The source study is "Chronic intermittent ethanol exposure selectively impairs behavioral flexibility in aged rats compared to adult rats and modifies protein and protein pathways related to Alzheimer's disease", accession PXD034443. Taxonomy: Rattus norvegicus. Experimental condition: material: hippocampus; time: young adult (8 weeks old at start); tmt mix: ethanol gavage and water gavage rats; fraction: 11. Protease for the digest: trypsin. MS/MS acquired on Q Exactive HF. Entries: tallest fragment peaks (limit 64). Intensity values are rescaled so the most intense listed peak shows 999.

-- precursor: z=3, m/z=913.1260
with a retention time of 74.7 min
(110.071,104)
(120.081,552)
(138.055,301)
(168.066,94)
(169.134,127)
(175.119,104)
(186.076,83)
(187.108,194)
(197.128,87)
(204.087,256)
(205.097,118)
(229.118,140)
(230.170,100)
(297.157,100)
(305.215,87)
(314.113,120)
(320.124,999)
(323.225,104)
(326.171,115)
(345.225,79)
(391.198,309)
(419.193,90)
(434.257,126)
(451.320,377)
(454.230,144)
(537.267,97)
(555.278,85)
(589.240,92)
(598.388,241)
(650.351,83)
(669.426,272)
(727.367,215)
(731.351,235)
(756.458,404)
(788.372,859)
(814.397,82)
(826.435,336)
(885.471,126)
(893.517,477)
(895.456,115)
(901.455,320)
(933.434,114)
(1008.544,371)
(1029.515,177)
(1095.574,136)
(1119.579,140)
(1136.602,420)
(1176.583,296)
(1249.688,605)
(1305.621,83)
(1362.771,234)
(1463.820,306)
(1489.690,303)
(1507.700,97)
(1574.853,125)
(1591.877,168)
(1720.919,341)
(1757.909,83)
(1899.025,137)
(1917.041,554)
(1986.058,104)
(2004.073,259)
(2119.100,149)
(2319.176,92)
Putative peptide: FGDVEADSPVEQTIIQDHSAFK[TMTpro]
Probability correct: 0.99
Other contenders: none found
Modified residues: a TMTpro tag on K22; Error: -0.2 ppm; Bonds covered: 19 of 21; Protein's organism: Rattus norvegicus
Matched peaks: Imm-H = 110.071, Imm-F = 120.081, internal PV-CO = 169.134, internal PV = 197.128, b2 = 205.097, internal VE = 229.118, cleaved tag = 305.215, b3 = 320.124, internal PVE = 326.171, a4 = 391.198, b4 = 419.193, y1 = 451.320, internal PVEQ = 454.230, internal PVEQT = 555.278, y2 = 598.388, y3 = 669.426, y4 = 756.458, y5 = 893.517, y6 = 1008.544, y17(2+) = 1095.574, y7-NH3 = 1119.579, y7 = 1136.602, y8 = 1249.688, y9 = 1362.771, y10 = 1463.820, y11-NH3 = 1574.853, y11 = 1591.877, y12 = 1720.919, y14-H2O = 1899.025, y14 = 1917.041, y15-H2O = 1986.058, y15 = 2004.073, y16 = 2119.100, y18 = 2319.176